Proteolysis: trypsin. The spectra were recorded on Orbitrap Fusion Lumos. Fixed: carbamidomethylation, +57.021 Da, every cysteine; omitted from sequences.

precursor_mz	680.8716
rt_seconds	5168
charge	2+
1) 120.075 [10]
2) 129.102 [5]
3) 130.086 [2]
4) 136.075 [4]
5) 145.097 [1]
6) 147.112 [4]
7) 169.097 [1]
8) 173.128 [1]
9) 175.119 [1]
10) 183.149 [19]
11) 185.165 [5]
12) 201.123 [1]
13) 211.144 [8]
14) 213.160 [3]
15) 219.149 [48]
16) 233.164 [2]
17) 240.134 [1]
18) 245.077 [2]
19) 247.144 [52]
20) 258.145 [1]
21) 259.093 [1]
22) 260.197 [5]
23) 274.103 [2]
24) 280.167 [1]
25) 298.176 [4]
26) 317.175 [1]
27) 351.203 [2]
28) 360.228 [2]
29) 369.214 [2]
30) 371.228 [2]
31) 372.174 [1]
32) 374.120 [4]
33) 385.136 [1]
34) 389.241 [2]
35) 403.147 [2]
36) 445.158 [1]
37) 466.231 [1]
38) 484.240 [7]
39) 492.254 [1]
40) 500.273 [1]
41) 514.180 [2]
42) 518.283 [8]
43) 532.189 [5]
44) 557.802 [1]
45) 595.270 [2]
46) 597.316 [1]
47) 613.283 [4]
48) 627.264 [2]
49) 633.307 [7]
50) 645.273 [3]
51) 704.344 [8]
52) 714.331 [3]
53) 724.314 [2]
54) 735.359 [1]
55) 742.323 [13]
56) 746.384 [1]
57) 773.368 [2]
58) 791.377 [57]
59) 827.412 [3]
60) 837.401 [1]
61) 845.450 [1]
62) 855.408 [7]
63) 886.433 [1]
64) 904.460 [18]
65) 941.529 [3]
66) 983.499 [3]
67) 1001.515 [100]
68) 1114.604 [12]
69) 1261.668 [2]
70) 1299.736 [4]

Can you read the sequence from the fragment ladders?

With m/z 680.8716 and charge 2+, the precursor has a neutral mass of 1359.729 Da.

The y series is read from the C-terminus and starts from water plus a proton (19.018):
y1 147.112: +128.094 = K
y2 260.197: +113.085 = L/I
y3 389.241: +129.044 = E
y4 518.283: +129.042 = E
y5 633.307: +115.024 = D
y6 704.344: +71.037 = A
y7 791.377: +87.033 = S
y8 904.460: +113.083 = L/I
y9 1001.515: +97.055 = P
y10 1114.604: +113.089 = L/I
y11 1261.668: +147.064 = F
From the last y ion up to MH+: 99.07 = V

Series: b; read from: N-terminus; start: a proton (1.007):
b2 247.144: +246.137 = maybe F + V; order not shown
b3 360.228: +113.084 = L/I

The peptide VFLPISADEELK is the match, with a theoretical mass of 1359.729 Da. The ladders do not distinguish L from I.

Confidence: 0.99
Matched peaks: 129.102 y1-H2O; 130.086 y1-NH3; 147.112 y1; 173.128 int. IS-CO; 183.149 int. LP-CO; 201.123 int. IS; 211.144 int. LP; 219.149 a2; 245.077 int. DE; 247.144 b2; 259.093 int. EE; 260.197 y2; 274.103 int. SAD; 280.167 int. PIS-H2O; 298.176 int. PIS; 360.228 b3; 369.214 int. PISA; 371.228 y3-H2O; 372.174 int. EEL; 374.120 int. DEE; 389.241 y3; 403.147 int. SADE; 445.158 int. ADEE; 484.240 int. PISAD; 492.254 y9-H2O 2+; 500.273 y4-H2O; 518.283 y4; 557.802 y10 2+; 613.283 int. PISADE; 633.307 y5; 704.344 y6; 773.368 y7-H2O; 791.377 y7; 904.460 y8; 983.499 y9-H2O; 1001.515 y9; 1114.604 y10; 1261.668 y11